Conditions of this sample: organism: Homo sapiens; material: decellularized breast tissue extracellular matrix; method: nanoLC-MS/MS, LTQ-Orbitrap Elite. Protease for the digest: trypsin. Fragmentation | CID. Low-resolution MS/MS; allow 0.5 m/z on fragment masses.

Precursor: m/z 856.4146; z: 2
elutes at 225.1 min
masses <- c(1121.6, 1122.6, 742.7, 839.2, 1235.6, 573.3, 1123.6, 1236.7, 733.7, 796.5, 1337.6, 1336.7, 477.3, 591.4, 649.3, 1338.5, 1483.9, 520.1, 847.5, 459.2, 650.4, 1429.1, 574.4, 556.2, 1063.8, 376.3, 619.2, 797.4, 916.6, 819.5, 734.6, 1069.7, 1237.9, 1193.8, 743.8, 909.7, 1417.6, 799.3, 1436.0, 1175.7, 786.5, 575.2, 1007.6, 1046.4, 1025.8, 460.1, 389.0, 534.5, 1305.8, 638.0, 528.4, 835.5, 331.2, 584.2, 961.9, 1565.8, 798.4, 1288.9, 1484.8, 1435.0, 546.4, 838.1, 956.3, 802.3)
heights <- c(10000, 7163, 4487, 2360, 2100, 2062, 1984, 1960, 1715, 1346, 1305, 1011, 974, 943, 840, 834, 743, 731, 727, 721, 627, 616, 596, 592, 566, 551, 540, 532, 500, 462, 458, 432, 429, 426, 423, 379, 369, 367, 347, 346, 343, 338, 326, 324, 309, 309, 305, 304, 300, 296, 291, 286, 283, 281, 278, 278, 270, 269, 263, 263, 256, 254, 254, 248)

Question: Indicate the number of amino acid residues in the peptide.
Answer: 14 amino acid residues.

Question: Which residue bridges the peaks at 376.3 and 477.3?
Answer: The step is 101.0; threonine (T) has residue mass 101.0 and matches it.

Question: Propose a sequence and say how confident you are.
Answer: DIFTNPDLFELEMK
Chance of being right: 99%

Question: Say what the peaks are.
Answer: 376.3 = b3 | 459.2 = b4-H2O | 460.1 = b4-H2O iso1 | 477.3 = b4 | 573.3 = b5-H2O | 591.4 = b5 | 649.3 = y5 | 733.7 = y12-H2O++ | 742.7 = y12++ | 786.5 = b7-NH3 | 796.5 = y6 | 797.4 = y6 iso1 | 847.5 = p-H2O++ | 916.6 = b8 | 1007.6 = y8-NH3 | 1121.6 = y9 | 1122.6 = y9 iso1 | 1175.7 = b10-NH3 | 1235.6 = y10 | 1236.7 = y10 iso1 | 1305.8 = b11 | 1336.7 = y11 | 1483.9 = y12 | 1484.8 = y12 iso1 | 1565.8 = b13

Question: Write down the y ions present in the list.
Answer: y5, y6, y9, y10, y11 and y12.

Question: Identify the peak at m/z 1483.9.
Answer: You are looking at y12 at m/z 1483.9, which corresponds to the last 12 residues (FTNPDLFELEMK), charge 1+.